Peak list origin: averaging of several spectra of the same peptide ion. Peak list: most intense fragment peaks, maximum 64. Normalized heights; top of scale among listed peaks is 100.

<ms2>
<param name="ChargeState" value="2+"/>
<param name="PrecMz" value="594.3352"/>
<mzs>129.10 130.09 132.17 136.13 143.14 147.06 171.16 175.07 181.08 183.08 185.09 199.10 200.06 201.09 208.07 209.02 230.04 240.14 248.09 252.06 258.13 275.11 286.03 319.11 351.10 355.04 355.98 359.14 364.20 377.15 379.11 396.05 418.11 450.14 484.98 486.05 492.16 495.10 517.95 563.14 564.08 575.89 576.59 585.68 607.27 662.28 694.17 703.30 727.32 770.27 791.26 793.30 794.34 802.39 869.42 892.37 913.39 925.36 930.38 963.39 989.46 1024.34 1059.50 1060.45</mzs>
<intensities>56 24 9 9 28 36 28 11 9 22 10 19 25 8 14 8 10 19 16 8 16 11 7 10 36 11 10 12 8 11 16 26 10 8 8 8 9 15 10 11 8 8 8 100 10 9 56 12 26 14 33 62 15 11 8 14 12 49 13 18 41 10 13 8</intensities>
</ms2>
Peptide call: KEQVDVAVATK
Certainty: 99%
Chemical formula: C51H90N14O18 | Theoretical neutral mass: 1186.6558 Da | Share of listed intensity explained: 30% | Bonds covered: 8 of 10 | Residues whose order the peaks leave open: D5-A7
Interpreted peaks:
147.06 → y1 +K
248.09 → y2 +T
319.11 → y3 +A
418.11 → y4 +V
703.30 → y7 +DVA
802.39 → y8 +V
930.38 → y9 +Q
1059.50 → y10 +E
258.13 → b2 +KE
770.27 → b7
869.42 → b8 +V
129.10 → y1-H2O
240.14 → b2-H2O
230.04 → a2 or y2-H2O
585.68 → precursor-H2O^2
1060.45 → y10 13C

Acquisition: The sample was prepared from Zea mays. Frag. method: HCD. Fragment masses are of low resolution, good to about 0.5 m/z.